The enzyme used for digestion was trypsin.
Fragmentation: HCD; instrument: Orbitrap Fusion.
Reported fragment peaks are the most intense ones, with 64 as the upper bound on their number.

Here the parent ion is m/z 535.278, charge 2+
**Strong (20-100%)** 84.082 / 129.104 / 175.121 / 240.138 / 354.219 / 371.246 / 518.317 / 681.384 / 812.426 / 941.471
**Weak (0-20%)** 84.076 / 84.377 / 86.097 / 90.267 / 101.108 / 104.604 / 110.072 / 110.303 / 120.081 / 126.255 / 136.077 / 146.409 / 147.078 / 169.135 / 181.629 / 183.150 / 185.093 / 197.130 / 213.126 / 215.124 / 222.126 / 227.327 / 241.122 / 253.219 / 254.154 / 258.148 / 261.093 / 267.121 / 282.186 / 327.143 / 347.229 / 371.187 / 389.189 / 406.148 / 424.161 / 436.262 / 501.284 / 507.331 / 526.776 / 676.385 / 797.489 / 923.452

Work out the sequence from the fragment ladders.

The precursor ion (m/z 535.278, charge 2+) has a neutral mass of 1068.541 Da.

Reading the y ions from the C-terminus, with water plus a proton (19.018) as the start:
y1 175.121: +156.103 = R
y3 371.246: +196.125 = tentatively P + V, order unknown
y4 518.317: +147.071 = F
y5 681.384: +163.067 = Y
y6 812.426: +131.042 = M
y7 941.471: +129.045 = E
Step from the last y ion to MH+: 128.08 = K

Here is the b series, read from the N-terminus and starting from a proton (1.007):
b2 258.148: +257.141 = tentatively E + K, or R + T, order unknown
b3 389.189: +131.041 = M

Reading, N- to C-terminus: KEMYF[gap 196.125]R (unresolved stretches are given as masses).

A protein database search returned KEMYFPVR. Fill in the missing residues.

196.125: PV, 196.121 by calculation
Its calculated mass is 1068.543 Da, and the precursor gives 1068.541.

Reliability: 99%
Fragment annotation: 84.08 -> immonium K-17 | 101.11 -> a1 | 120.08 -> immonium F | 136.08 -> immonium Y | 169.14 -> int PV-28 | 175.12 -> y1 | 197.13 -> int PV | 240.14 -> b2-18 | 241.12 -> b2-17 | 258.15 -> b2 | 261.09 -> int EM | 354.22 -> y3-17 | 371.25 -> y3 | 389.19 -> b3 | 406.15 -> int EMY-18 | 424.16 -> int EMY | 518.32 -> y4 | 526.78 -> p-17(2+) | 681.38 -> y5 | 812.43 -> y6 | 923.45 -> y7-18 | 941.47 -> y7